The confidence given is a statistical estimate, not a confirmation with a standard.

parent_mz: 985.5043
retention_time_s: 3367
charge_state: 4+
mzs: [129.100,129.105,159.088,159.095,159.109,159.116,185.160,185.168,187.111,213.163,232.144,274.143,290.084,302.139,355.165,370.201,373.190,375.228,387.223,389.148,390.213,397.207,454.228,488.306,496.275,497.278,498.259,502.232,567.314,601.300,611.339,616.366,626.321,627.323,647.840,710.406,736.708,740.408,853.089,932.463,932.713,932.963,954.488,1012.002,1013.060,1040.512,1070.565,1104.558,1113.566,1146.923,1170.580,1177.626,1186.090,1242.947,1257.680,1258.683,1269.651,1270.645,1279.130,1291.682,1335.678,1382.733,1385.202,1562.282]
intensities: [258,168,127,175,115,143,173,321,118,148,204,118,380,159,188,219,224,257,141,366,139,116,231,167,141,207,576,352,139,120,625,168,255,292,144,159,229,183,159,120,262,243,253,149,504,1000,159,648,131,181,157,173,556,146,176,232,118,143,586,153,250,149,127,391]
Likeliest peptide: LVC[Carbamidomethyl]EVSKPGAEVIWYKGDEEIIETGRYEILTEGR
Reliability: highly likely, 90%
Other candidates: none in contention
Error: +2.8 ppm
Share of listed intensity explained: 50%
Bond coverage: 14 of 33
Protein match: Titin (TTN, Q8WZ42)
Ion assignments: 647.840 is y(11)++, 954.488 is y(16)++, 1012.002 is y(17)++, 1040.512 is y(18)++, 1104.558 is y(19)++, 736.708 is y(19)+++, 1186.090 is y(20)++, 1279.130 is y(21)++, 853.089 is y(21)+++, 1335.678 is y(22)++, 1385.202 is y(23)++, 1562.282 is y(27)++, 1113.566 is y(29)+++, 1242.947 is y(32)+++, 932.463 is y(32)++++, 373.190 is b(3)+, 502.232 is b(4)+, 601.300 is b(5)+, 1170.580 is b(11)+, 1269.651 is b(12)+, 1382.733 is b(13)+, 626.321 is b(12)-H2O++, 389.148 is internal VC[Carbamidomethyl]E, 454.228 is internal PGAEV, 567.314 is internal PGAEVI, 932.713 is y(32)++++ iso1, 932.963 is y(32)++++ iso2, 1270.645 is b(12)+ iso1

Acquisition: The sample is from Homo sapiens. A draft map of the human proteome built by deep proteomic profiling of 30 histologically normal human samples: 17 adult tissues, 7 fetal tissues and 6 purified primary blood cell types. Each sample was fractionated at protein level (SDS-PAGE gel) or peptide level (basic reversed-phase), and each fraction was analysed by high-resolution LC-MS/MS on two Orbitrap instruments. Conditions of this sample: clinical group: histologically normal; time: fetal; material: heart; extract: basic reversed-phase peptide fractionation; method: basic reversed-phase fractionation, LTQ Orbitrap Elite; fraction: 07. Cleavage enzyme: trypsin. Ion dissociation was performed by HCD.